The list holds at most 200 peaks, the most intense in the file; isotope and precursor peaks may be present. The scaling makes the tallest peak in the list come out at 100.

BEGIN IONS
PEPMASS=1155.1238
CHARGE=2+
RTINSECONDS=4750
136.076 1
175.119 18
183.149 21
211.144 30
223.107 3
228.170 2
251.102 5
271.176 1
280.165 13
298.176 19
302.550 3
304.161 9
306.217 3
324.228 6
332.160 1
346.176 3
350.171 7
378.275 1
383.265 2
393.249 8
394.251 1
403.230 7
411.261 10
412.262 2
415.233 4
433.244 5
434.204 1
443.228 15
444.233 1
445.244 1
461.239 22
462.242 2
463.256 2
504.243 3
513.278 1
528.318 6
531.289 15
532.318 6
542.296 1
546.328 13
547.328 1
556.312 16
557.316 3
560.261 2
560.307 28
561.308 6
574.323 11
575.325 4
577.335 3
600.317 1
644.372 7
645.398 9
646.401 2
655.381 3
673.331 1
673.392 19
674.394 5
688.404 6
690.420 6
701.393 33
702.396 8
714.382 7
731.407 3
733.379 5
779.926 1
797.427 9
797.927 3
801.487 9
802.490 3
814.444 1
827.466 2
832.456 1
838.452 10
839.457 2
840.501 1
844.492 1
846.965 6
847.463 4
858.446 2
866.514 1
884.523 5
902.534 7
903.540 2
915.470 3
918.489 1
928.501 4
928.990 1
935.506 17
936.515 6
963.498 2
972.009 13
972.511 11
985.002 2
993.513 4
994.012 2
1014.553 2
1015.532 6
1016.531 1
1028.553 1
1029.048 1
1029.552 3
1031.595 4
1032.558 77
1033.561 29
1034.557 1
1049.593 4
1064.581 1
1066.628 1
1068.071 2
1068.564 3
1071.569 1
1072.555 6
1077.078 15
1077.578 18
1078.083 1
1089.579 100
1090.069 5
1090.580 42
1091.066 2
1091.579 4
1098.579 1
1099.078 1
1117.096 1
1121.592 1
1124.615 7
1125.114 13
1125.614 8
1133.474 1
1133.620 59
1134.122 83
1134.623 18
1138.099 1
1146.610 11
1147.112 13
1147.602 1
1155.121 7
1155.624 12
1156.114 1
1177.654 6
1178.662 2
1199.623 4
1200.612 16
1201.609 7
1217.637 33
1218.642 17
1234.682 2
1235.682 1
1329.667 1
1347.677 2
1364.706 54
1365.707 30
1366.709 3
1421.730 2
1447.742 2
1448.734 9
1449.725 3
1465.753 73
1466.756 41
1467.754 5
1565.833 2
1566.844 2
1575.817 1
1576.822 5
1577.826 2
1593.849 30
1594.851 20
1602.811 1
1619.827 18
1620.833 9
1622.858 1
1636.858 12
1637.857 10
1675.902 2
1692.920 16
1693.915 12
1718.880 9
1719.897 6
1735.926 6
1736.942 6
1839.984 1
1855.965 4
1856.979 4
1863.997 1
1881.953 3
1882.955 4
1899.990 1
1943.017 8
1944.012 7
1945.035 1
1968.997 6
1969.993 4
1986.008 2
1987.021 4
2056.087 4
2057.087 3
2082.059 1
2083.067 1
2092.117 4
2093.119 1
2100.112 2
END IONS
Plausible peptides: not identified
Precursor neutral mass: 2308.233 Da

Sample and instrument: The sample material stems from Cajanus cajan. Experimental condition: material: leaf. Protein cleavage by trypsin. Spectra were acquired on Q Exactive HF.